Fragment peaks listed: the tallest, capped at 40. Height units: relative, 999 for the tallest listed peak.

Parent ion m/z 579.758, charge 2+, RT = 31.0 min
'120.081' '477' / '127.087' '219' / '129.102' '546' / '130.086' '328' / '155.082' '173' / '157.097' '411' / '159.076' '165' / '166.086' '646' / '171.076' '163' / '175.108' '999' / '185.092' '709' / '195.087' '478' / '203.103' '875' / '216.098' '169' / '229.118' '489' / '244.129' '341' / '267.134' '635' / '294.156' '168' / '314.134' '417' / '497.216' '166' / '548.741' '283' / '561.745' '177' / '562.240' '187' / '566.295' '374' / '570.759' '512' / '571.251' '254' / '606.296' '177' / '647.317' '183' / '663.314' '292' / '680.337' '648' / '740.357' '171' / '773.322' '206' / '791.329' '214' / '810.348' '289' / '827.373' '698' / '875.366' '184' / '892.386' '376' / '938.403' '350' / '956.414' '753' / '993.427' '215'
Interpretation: TTEM[+15.9949]NGKNTF
Probability: 0.99
Modifications: oxidation on M4
Chemical formula: C47H75N13O19S
Monoisotopic mass: 1157.5023 Da
Protein match: NADH dehydrogenase [ubiquinone] 1 alpha subcomplex subunit 12 (NDUFA12, Q9UI09)
Protein positions: 65-74
Residues whose order the peaks leave open: G6-N8
Ions assigned:
'120.081' '477' "imm F" / '127.087' '219' "none" / '129.102' '546' "none" / '130.086' '328' "none" / '155.082' '173' "none" / '157.097' '411' "none" / '159.076' '165' "none" / '166.086' '646' "y1+" / '171.076' '163' "none" / '175.108' '999' "a2+" / '185.092' '709' "b2-H2O+" / '195.087' '478' "none" / '203.103' '875' "b2+" / '216.098' '169' "NT internal" / '229.118' '489' "none" / '244.129' '341' "none" / '267.134' '635' "y2+" / '294.156' '168' "none" / '314.134' '417' "b3-H2O+" / '497.216' '166' "b9++" / '548.741' '283' "none" / '561.745' '177' "none" / '562.240' '187' "none" / '566.295' '374' "y5+" / '570.759' '512' "prec-H2O++" / '571.251' '254' "prec-NH3++" / '606.296' '177' "none" / '647.317' '183' "none" / '663.314' '292' "y6-NH3+" / '680.337' '648' "y6+" / '740.357' '171' "none" / '773.322' '206' "none" / '791.329' '214' "none" / '810.348' '289' "y7-NH3+" / '827.373' '698' "y7+" / '875.366' '184' "none" / '892.386' '376' "b8+" / '938.403' '350' "y8-H2O+" / '956.414' '753' "y8+" / '993.427' '215' "b9+"

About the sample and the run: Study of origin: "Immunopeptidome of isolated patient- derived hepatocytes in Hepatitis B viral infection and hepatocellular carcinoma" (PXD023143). Organism(s): Homo sapiens. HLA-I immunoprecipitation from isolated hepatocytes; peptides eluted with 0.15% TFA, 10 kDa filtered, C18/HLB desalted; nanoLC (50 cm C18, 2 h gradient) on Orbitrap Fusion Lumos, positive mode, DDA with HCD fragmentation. The sample: extract: HLA-I bound peptides (immunoprecipitation). Which protease was used? None; the peptides were measured undigested. Acquisition details: instrument Orbitrap Fusion Lumos, fragmentation HCD.